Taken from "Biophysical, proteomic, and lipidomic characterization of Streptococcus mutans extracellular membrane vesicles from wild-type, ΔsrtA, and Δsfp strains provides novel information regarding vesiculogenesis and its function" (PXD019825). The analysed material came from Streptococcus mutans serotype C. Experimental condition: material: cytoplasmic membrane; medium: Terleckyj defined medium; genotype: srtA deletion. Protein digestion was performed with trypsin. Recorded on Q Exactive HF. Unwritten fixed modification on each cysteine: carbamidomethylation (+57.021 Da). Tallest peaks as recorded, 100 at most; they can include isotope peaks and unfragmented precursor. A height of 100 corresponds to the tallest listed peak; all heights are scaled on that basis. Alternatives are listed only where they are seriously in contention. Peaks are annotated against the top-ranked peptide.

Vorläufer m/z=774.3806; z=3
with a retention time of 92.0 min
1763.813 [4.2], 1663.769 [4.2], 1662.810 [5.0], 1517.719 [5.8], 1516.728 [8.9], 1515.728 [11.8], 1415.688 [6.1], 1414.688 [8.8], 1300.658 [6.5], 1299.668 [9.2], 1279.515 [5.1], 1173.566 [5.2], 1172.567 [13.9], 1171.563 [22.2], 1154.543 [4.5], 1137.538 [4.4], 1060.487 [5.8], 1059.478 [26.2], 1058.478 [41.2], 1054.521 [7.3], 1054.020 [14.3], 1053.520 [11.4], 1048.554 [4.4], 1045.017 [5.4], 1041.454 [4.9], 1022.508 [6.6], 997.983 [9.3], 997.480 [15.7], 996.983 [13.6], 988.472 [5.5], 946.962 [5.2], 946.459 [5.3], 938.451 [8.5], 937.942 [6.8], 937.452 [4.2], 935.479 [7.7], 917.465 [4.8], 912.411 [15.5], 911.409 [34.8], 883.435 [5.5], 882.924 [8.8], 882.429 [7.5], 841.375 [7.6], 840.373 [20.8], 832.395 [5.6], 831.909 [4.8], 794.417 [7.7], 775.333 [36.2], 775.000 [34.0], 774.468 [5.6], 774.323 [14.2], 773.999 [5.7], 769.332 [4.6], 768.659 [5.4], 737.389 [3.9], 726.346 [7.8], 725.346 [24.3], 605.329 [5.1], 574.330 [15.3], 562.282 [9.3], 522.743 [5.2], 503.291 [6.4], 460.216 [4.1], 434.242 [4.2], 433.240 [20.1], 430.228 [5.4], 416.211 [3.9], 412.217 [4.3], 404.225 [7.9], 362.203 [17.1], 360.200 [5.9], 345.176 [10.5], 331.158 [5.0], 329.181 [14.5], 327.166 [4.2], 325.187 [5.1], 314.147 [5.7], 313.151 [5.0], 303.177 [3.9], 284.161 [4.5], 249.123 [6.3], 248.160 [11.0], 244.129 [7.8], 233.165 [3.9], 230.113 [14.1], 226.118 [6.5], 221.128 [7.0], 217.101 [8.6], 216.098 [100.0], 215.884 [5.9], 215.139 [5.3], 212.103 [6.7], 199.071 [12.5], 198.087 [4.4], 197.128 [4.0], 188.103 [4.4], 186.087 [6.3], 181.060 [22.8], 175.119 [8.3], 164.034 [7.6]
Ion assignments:
mz,ion
248.16,y2 +TK
362.20,y3 +N
433.24,y4 +A
562.28,y5 +E
725.35,y6 +Y
840.37,y7 +D
911.41,y8 +A
1058.48,y9 +F
1171.56,y10 +L
1299.67,y11 +K
1414.69,y12 +D
1515.73,y13 +T
1662.81,y14 +F
831.91,y14^2
882.43,y15^2 +T
946.46,y16^2 +Q
996.98,y17^2 +T
1053.52,y18^2 +L
216.10,b2 +SQ
329.18,b3 +L
430.23,b4 +T
345.18,y3-NH3
416.21,y4-NH3
1041.45,y9-NH3
1154.54,y10-NH3
937.45,y16-H2O^2
937.94,y16-NH3^2
988.47,y17-NH3^2
1045.02,y18-NH3^2
198.09,b2-H2O
199.07,b2-NH3
412.22,b4-H2O
188.10,a2
186.09,internal AN
197.13,internal LT-H2O
212.10,internal TQ-H2O
215.14,internal LT
221.13,internal TF-CO
230.11,internal TQ
244.13,internal DK
249.12,internal TF
313.15,internal TQT-H2O
331.16,internal TQT
217.10,b2+i
434.24,y4+i
726.35,y6+i
841.38,y7+i
882.92,y15^2+i
912.41,y8+i
938.45,y16-NH3^2+i
946.96,y16^2+i
997.48,y17^2+i
997.98,y17^2+2i
1054.02,y18^2+i
1054.52,y18^2+2i
1059.48,y9+i
1060.49,y9+2i
1172.57,y10+i
1173.57,y10+2i
1415.69,y12+i
1516.73,y13+i
1517.72,y13+2i
Possible peptides:
1. SQLTQTFTDKLFADYEANTK (confidence 0.99)
PTMs: none | Mass error: -1.0 ppm | Explained intensity: 70% | From protein: Aminopeptidase (pepC, A0AAX1K125) | Residues: 2-21 | Precursor neutral mass: 2320.120 Da | Stretches of unproven order: S1-Q2, T19-K20